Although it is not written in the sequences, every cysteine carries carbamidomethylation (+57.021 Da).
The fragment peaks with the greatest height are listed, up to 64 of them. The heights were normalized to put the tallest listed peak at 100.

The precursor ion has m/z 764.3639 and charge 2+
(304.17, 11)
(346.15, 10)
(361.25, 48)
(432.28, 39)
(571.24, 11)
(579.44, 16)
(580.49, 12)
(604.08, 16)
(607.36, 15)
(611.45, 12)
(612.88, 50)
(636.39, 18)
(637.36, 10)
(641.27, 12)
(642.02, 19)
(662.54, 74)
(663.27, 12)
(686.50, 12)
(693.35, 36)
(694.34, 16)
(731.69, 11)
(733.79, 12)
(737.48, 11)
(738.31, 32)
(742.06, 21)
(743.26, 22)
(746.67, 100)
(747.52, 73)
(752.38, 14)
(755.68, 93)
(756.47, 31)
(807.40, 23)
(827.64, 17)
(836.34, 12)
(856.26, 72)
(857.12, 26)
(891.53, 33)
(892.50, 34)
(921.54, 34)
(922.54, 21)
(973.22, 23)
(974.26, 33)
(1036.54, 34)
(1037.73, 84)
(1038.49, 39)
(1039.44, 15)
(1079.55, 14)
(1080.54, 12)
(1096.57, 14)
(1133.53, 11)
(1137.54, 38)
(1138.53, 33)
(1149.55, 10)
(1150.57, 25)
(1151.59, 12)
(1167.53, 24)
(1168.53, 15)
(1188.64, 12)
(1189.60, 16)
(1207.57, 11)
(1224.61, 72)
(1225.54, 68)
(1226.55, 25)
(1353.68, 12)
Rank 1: GFVSTDNNGGFASVR - high
Mods: none; Chemical formula: C65H98N20O23; Monoisotopic mass: 1526.7114 Da; Mass error: +1.2 ppm; Cleavages seen: 12 of 14; Source protein: Uncharacterized protein (KP509_38G046400, A0A8T2Q3I6); Protein's organism: Ceratopteris richardii; Order taken from the database: G1-F2, S13-V14
Fragment annotation: precursor-H2O++ = 755.68 | y13++ = 662.54 | y12 = 1224.61 | y12 M+1 = 1225.54 | y12++ = 612.88 | y3 = 361.25 | y4 = 432.28 | y11 = 1137.54 | y7 = 693.35 | y9 = 921.54 | b9 = 892.50 | y10 = 1036.54 | y11 M+1 = 1138.53 | b12-NH3 = 1150.57 | b12 = 1167.53 | y8 = 807.40 | y9 M+1 = 922.54 | y6 = 636.39 | y7 M+1 = 694.34 | y5 = 579.44 | b6 = 607.36 | b12 M+1 = 1168.53 | b11-NH3 = 1079.55 | b11 = 1096.57 | b12-NH3 M+1 = 1151.59 | b11-NH3 M+1 = 1080.54 | b14 = 1353.68 | y12-NH3 = 1207.57 | b3 = 304.17 | b12-H2O = 1149.55

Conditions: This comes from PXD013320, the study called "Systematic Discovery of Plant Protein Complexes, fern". Sample species: Ceratopteris richardii. Recorded for this sample: run type: fraction series; material: frond extract; extract: native extract, size exclusion chromatography. Protein cleavage by trypsin. Acquisition instrument: Orbitrap Fusion. Fragments were measured at unit resolution, so match them within 0.5 m/z.